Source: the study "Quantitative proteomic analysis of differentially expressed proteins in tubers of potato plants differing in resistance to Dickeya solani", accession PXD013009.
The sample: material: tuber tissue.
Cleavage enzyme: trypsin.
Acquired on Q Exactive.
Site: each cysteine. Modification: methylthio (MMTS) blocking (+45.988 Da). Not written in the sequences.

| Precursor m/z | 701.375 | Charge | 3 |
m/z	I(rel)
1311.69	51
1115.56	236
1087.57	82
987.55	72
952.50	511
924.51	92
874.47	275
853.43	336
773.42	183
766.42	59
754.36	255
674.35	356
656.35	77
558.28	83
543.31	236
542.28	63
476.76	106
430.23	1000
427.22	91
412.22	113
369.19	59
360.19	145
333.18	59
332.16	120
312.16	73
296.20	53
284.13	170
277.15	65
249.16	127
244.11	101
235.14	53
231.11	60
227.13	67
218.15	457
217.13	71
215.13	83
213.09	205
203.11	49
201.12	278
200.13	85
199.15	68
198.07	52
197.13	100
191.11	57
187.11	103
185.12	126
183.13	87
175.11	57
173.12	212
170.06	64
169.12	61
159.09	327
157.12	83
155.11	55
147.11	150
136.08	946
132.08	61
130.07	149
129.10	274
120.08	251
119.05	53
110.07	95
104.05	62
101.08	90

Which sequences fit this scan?
WAQRPDVVYLTVMLPDAK [99%]

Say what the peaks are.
[(104.05, "immonium M"), (136.08, "immonium Y"), (147.11, "y1"), (159.09, "immonium W"), (201.12, "y2-NH3"), (218.15, "y2"), (231.11, "int(VM)"), (312.16, "int(PDV)"), (332.16, "int(TVM)"), (333.18, "y3"), (369.19, "int(RPD)"), (412.22, "y4-H2O"), (427.22, "b7++"), (430.23, "y4"), (476.76, "b8++"), (542.28, "b4"), (543.31, "y5"), (558.28, "b9++"), (656.35, "y6-H2O"), (674.35, "y6"), (754.36, "b6"), (773.42, "y7"), (853.43, "b7"), (874.47, "y8"), (924.51, "a8"), (952.50, "b8"), (987.55, "y9"), (1087.57, "a9"), (1115.56, "b9"), (1311.69, "b11-H2O")]